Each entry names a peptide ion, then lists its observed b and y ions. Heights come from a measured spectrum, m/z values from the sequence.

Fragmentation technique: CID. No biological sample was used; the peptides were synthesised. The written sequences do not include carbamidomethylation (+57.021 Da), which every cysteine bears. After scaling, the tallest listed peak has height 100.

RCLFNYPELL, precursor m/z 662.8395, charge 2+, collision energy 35
{245.19, 4} [y2]
{317.14, 1} [b2]
{346.17, 1} [b5^2]
{374.23, 1} [y3]
{427.70, 1} [b6^2]
{430.22, 2} [b3]
{471.28, 41} [y4]
{476.23, 2} [b7^2]
{540.75, 16} [b8^2]
{577.29, 5} [b4]
{597.29, 100} [b9^2]
{634.34, 16} [y5]
{691.33, 9} [b5]
{748.39, 3} [y6]
{854.40, 60} [b6]
{895.46, 2} [y7]
{951.45, 1} [b7]
{1008.54, 1} [y8]
{1080.49, 18} [b8]
{1168.57, 1} [y9]
{1193.58, 2} [b9]

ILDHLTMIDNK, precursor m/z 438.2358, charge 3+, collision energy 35
{131.08, 1} [y2^2]
{147.11, 1} [y1]
{188.59, 1} [y3^2]
{227.18, 8} [b2]
{240.13, 1} [b4^2]
{245.14, 3} [y4^2]
{261.16, 19} [y2]
{296.68, 2} [b5^2]
{310.66, 4} [y5^2]
{342.20, 1} [b3]
{347.20, 4} [b6^2]
{361.18, 2} [y6^2]
{376.18, 7} [y3]
{412.72, 3} [b7^2]
{417.72, 2} [y7^2]
{469.26, 2} [b8^2]
{479.26, 4} [b4]
{486.25, 4} [y8^2]
{489.27, 15} [y4]
{526.78, 19} [b9^2]
{543.77, 100} [y9^2]
{583.80, 1} [b10^2]
{592.35, 4} [b5]
{600.31, 78} [y10^2]
{620.31, 11} [y5]
{693.39, 6} [b6]
{721.35, 6} [y6]
{824.43, 7} [b7]
{834.44, 2} [y7]
{937.52, 1} [b8]
{971.50, 1} [y8]
{1052.54, 1} [b9]

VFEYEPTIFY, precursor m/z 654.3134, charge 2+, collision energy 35
{182.08, 1} [y1]
{247.14, 2} [b2]
{329.15, 38} [y2]
{376.19, 3} [b3]
{442.23, 2} [y3]
{539.25, 8} [b4]
{543.28, 1} [y4]
{640.33, 100} [y5]
{668.29, 46} [b5]
{765.35, 2} [b6]
{769.38, 9} [y6]
{866.39, 4} [b7]
{932.44, 3} [y7]
{979.48, 60} [b8]
{1061.48, 1} [y8]
{1126.55, 39} [b9]
{1208.55, 1} [y9]

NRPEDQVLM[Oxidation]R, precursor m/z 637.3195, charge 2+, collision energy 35
{271.15, 12} [b2]
{322.15, 1} [y2]
{368.20, 1} [b3]
{370.67, 1} [b6^2]
{389.20, 1} [y6^2]
{420.20, 2} [b7^2]
{435.24, 2} [y3]
{476.75, 1} [b8^2]
{497.25, 13} [b4]
{502.25, 6} [y8^2]
{534.31, 2} [y4]
{550.26, 3} [b9^2]
{580.30, 5} [y9^2]
{612.27, 100} [b5]
{662.37, 55} [y5]
{740.33, 3} [b6]
{777.39, 11} [y6]
{839.40, 7} [b7]
{906.43, 1} [y7]
{952.48, 7} [b8]
{1003.49, 28} [y8]
{1099.52, 7} [b9]
{1159.59, 1} [y9]

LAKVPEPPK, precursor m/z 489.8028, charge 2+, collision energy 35
{147.11, 1} [y1]
{185.13, 3} [b2]
{244.17, 4} [y2]
{255.18, 1} [b5^2]
{284.16, 1} [y5^2]
{313.22, 15} [b3]
{333.69, 1} [y6^2]
{341.22, 64} [y3]
{368.22, 1} [b7^2]
{397.74, 62} [y7^2]
{412.29, 71} [b4]
{416.75, 2} [b8^2]
{433.26, 16} [y8^2]
{470.26, 1} [y4]
{509.34, 1} [b5]
{567.31, 100} [y5]
{638.39, 36} [b6]
{666.38, 42} [y6]
{735.44, 2} [b7]
{794.48, 15} [y7]
{832.49, 1} [b8]
{865.51, 2} [y8]

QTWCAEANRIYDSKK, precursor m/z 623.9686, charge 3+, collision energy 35
{181.62, 1} [y3^2]
{230.11, 1} [b2]
{239.14, 1} [y4^2]
{275.21, 1} [y2]
{320.67, 1} [y5^2]
{362.24, 12} [y3]
{377.21, 1} [y6^2]
{416.19, 5} [b3]
{455.26, 2} [y7^2]
{477.27, 2} [y4]
{512.28, 5} [y8^2]
{547.80, 34} [y9^2]
{559.25, 4} [b9^2]
{576.22, 1} [b4]
{612.32, 100} [y10^2]
{615.79, 6} [b10^2]
{640.33, 6} [y5]
{647.84, 29} [y11^2]
{697.32, 1} [b11^2]
{727.86, 22} [y12^2]
{753.41, 2} [y6]
{754.83, 2} [b12^2]
{776.30, 1} [b6]
{798.35, 1} [b13^2]
{820.90, 21} [y13^2]
{847.34, 1} [b7]
{862.40, 6} [b14^2]
{871.42, 2} [y14^2]
{909.52, 1} [y7]
{961.38, 1} [b8]
{1023.56, 1} [y8]
{1094.60, 1} [y9]
{1230.57, 1} [b10]
{1393.63, 1} [b11]
{1508.66, 1} [b12]

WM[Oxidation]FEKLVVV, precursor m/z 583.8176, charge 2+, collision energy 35
{217.15, 18} [y2]
{279.20, 1} [y5^2]
{316.22, 1} [y3]
{334.12, 7} [b2]
{369.67, 1} [b5^2]
{417.26, 1} [y7^2]
{426.21, 4} [b6^2]
{429.31, 1} [y4]
{475.74, 32} [b7^2]
{481.19, 3} [b3]
{490.78, 1} [y8^2]
{525.28, 100} [b8^2]
{557.40, 2} [y5]
{610.23, 7} [b4]
{686.44, 2} [y6]
{738.33, 3} [b5]
{833.51, 19} [y7]
{851.41, 6} [b6]
{950.48, 60} [b7]
{980.55, 1} [y8]
{1049.55, 13} [b8]

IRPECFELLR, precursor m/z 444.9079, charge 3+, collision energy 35
{144.61, 1} [y2^2]
{175.12, 11} [y1]
{184.13, 1} [b3^2]
{201.15, 9} [y3^2]
{248.65, 2} [b4^2]
{265.67, 5} [y4^2]
{270.19, 26} [b2]
{288.20, 30} [y2]
{328.66, 89} [b5^2]
{339.20, 36} [y5^2]
{367.25, 2} [b3]
{401.29, 95} [y3]
{402.20, 88} [b6^2]
{419.22, 10} [y6^2]
{466.72, 82} [b7^2]
{496.29, 14} [b4]
{523.26, 37} [b8^2]
{530.33, 100} [y4]
{532.27, 34} [y8^2]
{579.80, 7} [b9^2]
{610.32, 12} [y9^2]
{656.32, 35} [b5]
{677.40, 48} [y5]
{803.39, 10} [b6]
{837.43, 1} [y6]
{932.43, 4} [b7]
{966.47, 1} [y7]
{1045.51, 1} [b8]

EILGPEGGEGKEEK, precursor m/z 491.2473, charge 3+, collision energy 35
{147.11, 1} [y1]
{243.13, 6} [b2]
{267.15, 1} [y4^2]
{276.16, 2} [y2]
{295.66, 1} [y5^2]
{356.22, 1} [b3]
{388.69, 2} [y7^2]
{405.20, 1} [y3]
{413.24, 1} [b4]
{417.20, 24} [y8^2]
{481.72, 6} [y9^2]
{510.29, 1} [b5]
{530.25, 96} [y10^2]
{534.27, 1} [b11^2]
{590.31, 1} [y5]
{598.79, 3} [b12^2]
{615.30, 100} [y12^2]
{639.33, 1} [b6]
{663.31, 1} [b13^2]
{671.85, 1} [y13^2]
{776.38, 1} [y7]
{833.40, 1} [y8]

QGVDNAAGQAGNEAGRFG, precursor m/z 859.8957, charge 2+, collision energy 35
{285.16, 4} [b3]
{379.21, 6} [y3]
{400.18, 5} [b4]
{436.23, 33} [y4]
{507.27, 29} [y5]
{514.23, 2} [b5]
{532.25, 1} [y11^2]
{567.77, 4} [y12^2]
{585.26, 8} [b6]
{603.29, 1} [y13^2]
{636.31, 17} [y6]
{656.30, 13} [b7]
{660.31, 4} [y14^2]
{713.32, 6} [b8]
{717.82, 6} [y15^2]
{748.85, 24} [b16^2]
{750.35, 14} [y7]
{767.36, 6} [y16^2]
{795.87, 4} [y17^2]
{807.37, 76} [y8]
{822.38, 25} [b17^2]
{841.38, 32} [b9]
{878.41, 75} [y9]
{912.42, 11} [b10]
{969.44, 2} [b11]
{1006.47, 16} [y10]
{1063.49, 100} [y11]
{1083.48, 3} [b12]
{1134.53, 59} [y12]
{1205.57, 18} [y13]
{1212.52, 6} [b13]
{1283.56, 7} [b14]
{1319.61, 22} [y14]
{1340.58, 2} [b15]
{1434.64, 12} [y15]
{1496.68, 1} [b16]
{1533.70, 1} [y16]
{1590.73, 1} [y17]

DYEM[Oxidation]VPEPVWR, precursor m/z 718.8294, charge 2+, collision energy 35
{279.10, 1} [b2]
{343.68, 1} [y5^2]
{361.20, 4} [y2]
{392.21, 1} [y6^2]
{408.14, 2} [b3]
{441.75, 1} [y7^2]
{460.27, 1} [y3]
{515.26, 1} [y8^2]
{555.18, 12} [b4]
{557.32, 11} [y4]
{579.78, 5} [y9^2]
{654.24, 54} [b5]
{661.32, 1} [y10^2]
{686.36, 5} [y5]
{751.30, 1} [b6]
{783.41, 100} [y6]
{880.34, 5} [b7]
{882.48, 10} [y7]
{977.39, 1} [b8]
{1029.52, 4} [y8]
{1076.46, 5} [b9]
{1158.56, 1} [y9]
{1262.54, 2} [b10]

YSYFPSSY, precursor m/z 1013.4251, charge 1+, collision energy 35
{356.15, 1} [y3]
{414.17, 2} [b3]
{453.20, 100} [y4]
{561.23, 6} [b4]
{600.27, 25} [y5]
{658.29, 3} [b5]
{745.32, 6} [b6]
{763.33, 8} [y6]
{832.35, 17} [b7]
{850.36, 2} [y7]

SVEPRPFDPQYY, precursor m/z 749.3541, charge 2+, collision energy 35
{316.15, 1} [b3]
{345.14, 10} [y2]
{407.22, 1} [b7^2]
{413.20, 1} [b4]
{464.73, 1} [b8^2]
{473.20, 1} [y3]
{513.26, 1} [b9^2]
{543.26, 1} [y8^2]
{569.30, 5} [b5]
{570.26, 30} [y4]
{577.29, 8} [b10^2]
{591.78, 18} [y9^2]
{658.82, 100} [b11^2]
{666.36, 1} [b6]
{685.28, 4} [y5]
{705.84, 1} [y11^2]
{813.43, 6} [b7]
{832.35, 1} [y6]
{928.45, 37} [b8]
{929.40, 16} [y7]
{1025.51, 1} [b9]
{1085.51, 1} [y8]
{1153.56, 19} [b10]
{1182.56, 8} [y9]
{1311.60, 2} [y10]
{1316.63, 1} [b11]
{1410.67, 1} [y11]